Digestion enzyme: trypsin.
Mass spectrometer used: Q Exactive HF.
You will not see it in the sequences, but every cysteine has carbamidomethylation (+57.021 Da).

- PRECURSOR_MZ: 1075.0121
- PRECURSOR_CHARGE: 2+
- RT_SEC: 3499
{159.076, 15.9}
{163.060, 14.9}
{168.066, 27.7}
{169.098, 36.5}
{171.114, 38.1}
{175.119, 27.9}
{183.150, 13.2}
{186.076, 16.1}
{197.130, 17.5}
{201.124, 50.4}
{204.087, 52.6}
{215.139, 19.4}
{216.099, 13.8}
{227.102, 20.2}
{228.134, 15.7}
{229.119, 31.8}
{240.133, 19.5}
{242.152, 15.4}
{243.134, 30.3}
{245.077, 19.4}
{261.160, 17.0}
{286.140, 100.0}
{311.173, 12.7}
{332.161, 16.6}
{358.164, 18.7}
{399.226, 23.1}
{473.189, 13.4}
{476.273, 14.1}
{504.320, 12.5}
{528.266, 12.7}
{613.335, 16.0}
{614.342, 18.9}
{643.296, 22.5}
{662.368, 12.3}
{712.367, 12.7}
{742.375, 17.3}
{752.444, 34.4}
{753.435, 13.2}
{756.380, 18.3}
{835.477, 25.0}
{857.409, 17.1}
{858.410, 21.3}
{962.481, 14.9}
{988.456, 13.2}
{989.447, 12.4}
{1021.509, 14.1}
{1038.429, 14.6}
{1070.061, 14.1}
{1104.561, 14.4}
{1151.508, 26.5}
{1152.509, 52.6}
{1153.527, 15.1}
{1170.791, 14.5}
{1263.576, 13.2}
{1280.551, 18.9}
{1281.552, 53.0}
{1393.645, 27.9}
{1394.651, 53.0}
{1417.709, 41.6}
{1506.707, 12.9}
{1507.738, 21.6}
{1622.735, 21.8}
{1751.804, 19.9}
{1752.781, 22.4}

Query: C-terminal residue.
Lysine, symbol K.

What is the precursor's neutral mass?
2148.010 Da = 2 × (m/z − 1.00728).

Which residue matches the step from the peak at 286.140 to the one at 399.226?
A residue mass of 113.084, that of leucine or isoleucine (L/I), matches the observed gap of 113.086.

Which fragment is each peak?
171.114 (b2), 286.140 (b3), 358.164 (internal DIE), 399.226 (b4), 473.189 (internal DIED), 476.273 (y4), 528.266 (b5), 613.335 (y5), 643.296 (b6), 742.375 (y6), 756.380 (b7), 857.409 (y7), 1151.508 (y9), 1280.551 (y10), 1393.645 (y11)

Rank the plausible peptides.
  GIDIEDLLEYMDEHDTIK 99%

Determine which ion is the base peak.
The peak at m/z 286.140 belongs to b3, i.e. the first 3 residues (GID), charge 1+.

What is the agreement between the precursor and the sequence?
The calculated value is m/z 1075.0039, and the resulting error is +7.6 ppm.

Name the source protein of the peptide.
Glutamate dehydrogenase (L7WUX4, Locusta migratoria), residues 323 to 340.

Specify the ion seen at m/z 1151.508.
It is y9 at m/z 1151.508: the last 9 residues (YMDEHDTIK), charge 1+.